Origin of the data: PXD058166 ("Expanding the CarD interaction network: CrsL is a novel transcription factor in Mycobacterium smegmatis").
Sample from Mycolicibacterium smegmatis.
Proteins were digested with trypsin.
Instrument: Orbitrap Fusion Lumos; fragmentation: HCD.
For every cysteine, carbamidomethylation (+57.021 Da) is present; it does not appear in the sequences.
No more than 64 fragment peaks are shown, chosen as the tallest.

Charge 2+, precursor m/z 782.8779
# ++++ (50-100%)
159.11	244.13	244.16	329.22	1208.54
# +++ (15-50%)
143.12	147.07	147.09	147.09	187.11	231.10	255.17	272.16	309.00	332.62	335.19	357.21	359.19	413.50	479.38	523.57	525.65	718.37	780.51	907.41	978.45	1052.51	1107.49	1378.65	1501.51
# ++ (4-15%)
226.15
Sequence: SVGITEANSAEFDPK
Confidence in the match: 99%
PTMs: none
Molecular formula: C67H105N17O26
Calculated mass: 1563.7417 Da
Error: -0.3 ppm
Backbone bonds with an ion: 8 of 14
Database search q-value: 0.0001
From protein: CTP synthase (pyrG, A0QYQ7)
Species: Mycolicibacterium smegmatis
Order taken from the database: S1-V2, N8-F12, P14-K15
Marked peaks: a2 159.11; b2 187.11; y2-H2O 226.15; internal-TE 231.10; b3 244.13; y2 244.16; internal-GIT 272.16; a4 329.22; b4 357.21; y3 359.19; y8 907.41; y9 978.45; y10 1107.49; y11 1208.54; y13 1378.65